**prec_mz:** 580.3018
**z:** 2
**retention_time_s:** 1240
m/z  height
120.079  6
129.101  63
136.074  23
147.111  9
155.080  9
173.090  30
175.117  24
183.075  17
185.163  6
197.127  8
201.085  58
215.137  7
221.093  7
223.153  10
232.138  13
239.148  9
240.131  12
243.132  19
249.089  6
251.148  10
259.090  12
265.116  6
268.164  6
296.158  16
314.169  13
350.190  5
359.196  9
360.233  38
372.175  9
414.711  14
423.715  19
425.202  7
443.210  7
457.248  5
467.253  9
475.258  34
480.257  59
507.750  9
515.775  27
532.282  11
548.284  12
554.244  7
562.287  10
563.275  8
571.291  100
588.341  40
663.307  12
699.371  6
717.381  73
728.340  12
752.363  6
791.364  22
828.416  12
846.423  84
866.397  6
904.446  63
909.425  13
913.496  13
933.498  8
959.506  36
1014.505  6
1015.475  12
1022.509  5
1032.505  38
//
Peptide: EALEELDKGR (99%)
Modifications: none
Calculated mass: 1158.5881 Da
Precursor mass error: +0.8 ppm
Matched intensity: 63%
Backbone bonds with an ion: 9 of 9
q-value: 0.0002
Neutral mass: 1158.589 Da
Annotated peaks:
* 173.090 = a2
* 175.117 = y1
* 183.075 = b2-H2O
* 201.085 = b2
* 215.137 = int. LE-CO
* 232.138 = y2
* 243.132 = int. LE
* 259.090 = int. EE
* 296.158 = b3-H2O
* 314.169 = b3
* 350.190 = y6-H2O++
* 359.196 = y6++
* 360.233 = y3
* 372.175 = int. LEE
* 414.711 = y7-H2O++
* 423.715 = y7++
* 425.202 = b4-H2O
* 443.210 = b4
* 457.248 = y4-H2O
* 475.258 = y4
* 480.257 = y8++
* 515.775 = y9++
* 554.244 = b5-H2O
* 571.291 = parent-H2O++
* 588.341 = y5
* 699.371 = y6-H2O
* 717.381 = y6
* 828.416 = y7-H2O
* 846.423 = y7
* 959.506 = y8

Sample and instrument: Protease for the digest: trypsin. The fragmentation method was HCD, and the measurements were made on Orbitrap Exploris 480.